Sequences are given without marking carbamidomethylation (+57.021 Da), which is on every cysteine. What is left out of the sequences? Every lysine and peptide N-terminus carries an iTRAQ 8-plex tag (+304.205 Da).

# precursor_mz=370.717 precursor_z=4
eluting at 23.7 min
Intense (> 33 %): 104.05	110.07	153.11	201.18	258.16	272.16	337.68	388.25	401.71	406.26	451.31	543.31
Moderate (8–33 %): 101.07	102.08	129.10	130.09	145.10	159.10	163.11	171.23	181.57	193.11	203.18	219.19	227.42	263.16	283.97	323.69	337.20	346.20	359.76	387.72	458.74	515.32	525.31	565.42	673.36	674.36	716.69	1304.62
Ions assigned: {"451.31": "y1 +K", "406.26": "b1 +T", "543.31": "b2 +H", "272.16": "b2++", "674.36": "b3 +M", "337.68": "b3++", "401.71": "b4++ +Q", "458.74": "b5++ +N", "525.31": "b2-H2O", "263.16": "b2-H2O++", "515.32": "a2", "101.07": "imm Q", "104.05": "imm M", "110.07": "imm H"}
Top hit: THMQNIK (prob. 0.98)
Modified residues: only the fixed ones | Chemical formula: C50[13C]14H110N18[15N]2O17S | Share of listed intensity explained: 52% | Bonds covered: 6 of 6 | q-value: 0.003 | Measured neutral mass: 1478.839 Da

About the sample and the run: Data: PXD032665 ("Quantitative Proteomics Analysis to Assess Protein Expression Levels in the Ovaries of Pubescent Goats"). The biological source of the sample is Capra hircus. Experimental condition: strain: Anhui white goat; material: ovary; itraq mix: prepubertal and pubertal ovaries. Proteolytic enzyme: trypsin. The spectra were recorded on Q Exactive HF.